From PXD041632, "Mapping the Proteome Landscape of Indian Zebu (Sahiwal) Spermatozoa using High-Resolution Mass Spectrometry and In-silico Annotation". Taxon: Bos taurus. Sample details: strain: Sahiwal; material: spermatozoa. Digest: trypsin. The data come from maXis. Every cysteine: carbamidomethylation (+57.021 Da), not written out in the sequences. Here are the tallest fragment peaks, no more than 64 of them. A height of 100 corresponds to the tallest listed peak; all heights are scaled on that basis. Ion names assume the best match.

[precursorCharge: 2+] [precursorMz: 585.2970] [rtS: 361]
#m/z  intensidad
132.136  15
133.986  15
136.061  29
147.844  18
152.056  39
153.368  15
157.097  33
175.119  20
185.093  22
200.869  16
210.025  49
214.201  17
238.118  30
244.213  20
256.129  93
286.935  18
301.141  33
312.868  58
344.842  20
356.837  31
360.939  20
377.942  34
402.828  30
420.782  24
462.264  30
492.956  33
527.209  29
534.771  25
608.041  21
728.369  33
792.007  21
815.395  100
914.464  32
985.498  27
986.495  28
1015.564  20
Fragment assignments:
175.119	y(1)+ +R
462.264	y(4)+ +SSL
728.369	y(6)+ +HE
815.395	y(7)+ +S
914.464	y(8)+ +V
985.498	y(9)+ +A
185.093	b(2)+ +SP
256.129	b(3)+ +A
238.118	b(3)-H2O+
157.097	a(2)+
986.495	y(9)+ 13C
Possible sequences:
#1 SPAVSHESSLR (confident, 99%)
Mods: none
Chemical formula: C48H80N16O18
Error: -3.6 ppm
Protein's organism: Bos taurus
Measured neutral mass: 1168.579 Da